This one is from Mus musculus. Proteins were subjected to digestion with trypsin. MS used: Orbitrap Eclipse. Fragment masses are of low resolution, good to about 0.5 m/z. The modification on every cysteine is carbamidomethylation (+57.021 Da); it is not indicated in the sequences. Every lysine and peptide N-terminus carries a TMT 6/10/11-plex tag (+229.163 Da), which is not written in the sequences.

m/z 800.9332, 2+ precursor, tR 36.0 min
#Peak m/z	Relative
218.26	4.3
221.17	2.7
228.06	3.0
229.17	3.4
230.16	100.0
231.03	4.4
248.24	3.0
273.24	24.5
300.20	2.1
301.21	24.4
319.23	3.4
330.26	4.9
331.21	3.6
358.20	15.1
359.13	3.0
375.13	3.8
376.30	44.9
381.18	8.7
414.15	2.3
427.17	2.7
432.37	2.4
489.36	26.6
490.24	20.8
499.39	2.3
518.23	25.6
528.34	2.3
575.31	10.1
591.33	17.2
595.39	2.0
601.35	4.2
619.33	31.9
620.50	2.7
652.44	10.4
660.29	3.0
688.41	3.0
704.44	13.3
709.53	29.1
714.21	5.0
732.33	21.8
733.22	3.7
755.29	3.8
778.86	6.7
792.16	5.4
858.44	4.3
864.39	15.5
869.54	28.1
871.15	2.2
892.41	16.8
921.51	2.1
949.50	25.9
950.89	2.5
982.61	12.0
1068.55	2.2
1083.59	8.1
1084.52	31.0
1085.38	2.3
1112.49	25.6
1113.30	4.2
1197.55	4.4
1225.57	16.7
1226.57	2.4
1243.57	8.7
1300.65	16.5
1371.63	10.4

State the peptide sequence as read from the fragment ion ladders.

The 2+ precursor ion, m/z 800.9332, has neutral mass 1599.852 Da.

Beginning at water plus a proton (19.018), read the y ions from the C-terminus:
y1 376.30: +357.28 = K(+229.16)
y2 489.36: +113.06 = L/I
y3 652.44: +163.08 = Y
y4 709.53: +57.09 = G
y5 869.54: +160.01 = C(+57.02)
y6 982.61: +113.07 = L/I
y7 1083.59: +100.98 = T
y8 1243.57: +159.98 = C(+57.02)
y9 1300.65: +57.08 = G
From the last y ion to the whole peptide (MH+): 300.21 = A with the terminal +229.16

b ladder (N-terminus first), start = proton (1.007):
b1 301.21: +300.20 = A with the terminal +229.16
b2 358.20: +56.99 = G
b3 518.23: +160.03 = C(+57.02)
b4 619.33: +101.10 = T
b5 732.33: +113.00 = L/I
b6 892.41: +160.08 = C(+57.02)
b7 949.50: +57.09 = G
b8 1112.49: +162.99 = Y
b9 1225.57: +113.08 = L/I
From: last b ion; to: whole peptide (MH+ - H2O); difference: 357.28 = K(+229.16)

The assignment is AGCTLCGYLK, and calculation gives its mass as 1599.852 Da. Note that the steps do not separate L from I.

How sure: 99%
Labelled peaks:
- 376.30: y1
- 489.36: y2
- 652.44: y3
- 709.53: y4
- 869.54: y5
- 982.61: y6
- 1083.59: y7
- 1243.57: y8
- 1300.65: y9
- 301.21: b1
- 358.20: b2
- 518.23: b3
- 619.33: b4
- 732.33: b5
- 892.41: b6
- 949.50: b7
- 1112.49: b8
- 1225.57: b9
- 601.35: b4-H2O
- 273.24: a1
- 330.26: a2
- 591.33: a4
- 704.44: a5
- 864.39: a6
- 921.51: a7
- 1084.52: a8
- 1197.55: a9
- 792.16: p-H2O++
- 359.13: b2 13C
- 620.50: b4 13C
- 733.22: b5 13C
- 1113.30: b8 13C